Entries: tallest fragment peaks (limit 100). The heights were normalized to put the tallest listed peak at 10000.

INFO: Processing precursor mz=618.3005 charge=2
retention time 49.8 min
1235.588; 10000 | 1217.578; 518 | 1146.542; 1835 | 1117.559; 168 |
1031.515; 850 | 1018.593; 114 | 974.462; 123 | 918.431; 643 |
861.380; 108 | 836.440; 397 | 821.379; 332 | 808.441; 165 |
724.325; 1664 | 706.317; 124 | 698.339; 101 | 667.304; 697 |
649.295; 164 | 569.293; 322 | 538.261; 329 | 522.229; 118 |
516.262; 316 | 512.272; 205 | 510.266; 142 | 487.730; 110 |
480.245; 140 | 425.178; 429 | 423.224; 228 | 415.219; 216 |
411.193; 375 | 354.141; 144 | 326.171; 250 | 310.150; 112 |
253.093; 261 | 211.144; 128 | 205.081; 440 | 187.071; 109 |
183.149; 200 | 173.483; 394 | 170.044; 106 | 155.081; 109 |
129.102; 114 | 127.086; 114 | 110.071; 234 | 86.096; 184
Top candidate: ATHDLEGPPLDA 99%
Mods: none | Chemical formula: C53H82N14O20 | Theoretical neutral mass: 1234.5830 Da | Precursor error: +2.8 ppm | Backbone bonds with an ion: 9 of 11 | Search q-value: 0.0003 | Taxon: Homo sapiens | Order taken from the database: A1-H3
Fragment annotation: 205.081 (y2+), 415.219 (y4+), 512.272 (y5+), 569.293 (y6+), 698.339 (y7+), 310.150 (b3+), 425.178 (b4+), 538.261 (b5+), 667.304 (b6+), 724.325 (b7+), 821.379 (b8+), 411.193 (b8++), 918.431 (b9+), 1031.515 (b10+), 516.262 (b10++), 1146.542 (b11+), 187.071 (y2-H2O+), 155.081 (b2-H2O+), 649.295 (b6-H2O+), 706.317 (b7-H2O+), 510.266 (a5+), 1235.588 (precursor+), 183.149 (int. PL-CO), 211.144 (int. PL), 253.093 (int. HD), 326.171 (int. PLD), 354.141 (int. THD), 423.224 (int. PPLD), 86.096 (immonium L/I), 110.071 (immonium H)

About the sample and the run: The sample was taken from Homo sapiens. Experimental condition: run type: fraction series; strain: SK-N-MC expressing HLA-A*02:01; material: cells; health: Ewing sarcoma; treatment: untreated; extract: HLA class I peptides (bb7.2 immunoprecipitation); fraction: 6. Data were acquired on peptides that had not been treated with a protease. The spectra were recorded on Orbitrap Fusion.